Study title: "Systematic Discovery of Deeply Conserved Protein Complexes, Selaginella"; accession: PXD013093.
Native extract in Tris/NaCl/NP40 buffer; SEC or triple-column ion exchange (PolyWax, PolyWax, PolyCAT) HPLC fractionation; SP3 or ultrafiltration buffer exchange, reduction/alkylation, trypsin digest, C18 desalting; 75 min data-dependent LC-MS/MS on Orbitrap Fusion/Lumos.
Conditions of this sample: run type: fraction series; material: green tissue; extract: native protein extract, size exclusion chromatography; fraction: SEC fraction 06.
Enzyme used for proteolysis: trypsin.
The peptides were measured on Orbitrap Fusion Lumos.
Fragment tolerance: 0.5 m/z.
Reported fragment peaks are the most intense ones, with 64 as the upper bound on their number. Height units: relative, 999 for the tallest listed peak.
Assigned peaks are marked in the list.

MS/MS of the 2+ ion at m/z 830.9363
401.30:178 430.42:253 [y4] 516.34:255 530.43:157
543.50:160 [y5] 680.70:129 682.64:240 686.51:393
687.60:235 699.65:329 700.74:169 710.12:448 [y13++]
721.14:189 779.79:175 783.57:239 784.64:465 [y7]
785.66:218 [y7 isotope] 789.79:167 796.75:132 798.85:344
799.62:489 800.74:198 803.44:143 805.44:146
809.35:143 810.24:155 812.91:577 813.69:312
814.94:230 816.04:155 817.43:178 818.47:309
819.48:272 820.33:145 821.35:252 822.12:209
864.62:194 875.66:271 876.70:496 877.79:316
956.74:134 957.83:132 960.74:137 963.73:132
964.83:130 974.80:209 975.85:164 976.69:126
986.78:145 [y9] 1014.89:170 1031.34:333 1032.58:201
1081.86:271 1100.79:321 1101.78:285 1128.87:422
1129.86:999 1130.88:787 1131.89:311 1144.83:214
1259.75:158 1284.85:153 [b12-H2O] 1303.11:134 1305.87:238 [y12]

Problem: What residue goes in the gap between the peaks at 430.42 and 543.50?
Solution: The spacing of 113.08 matches leucine or isoleucine (L/I), whose residue mass is 113.08.

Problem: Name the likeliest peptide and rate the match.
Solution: ELLGM[Oxidation]DDSQLLAIAR
How sure: 90%

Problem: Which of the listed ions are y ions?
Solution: y4, y5, y7, y9, y12 and y13.

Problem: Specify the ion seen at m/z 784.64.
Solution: m/z 784.64, ion y7, the last 7 residues (QLLAIAR), charge 1+.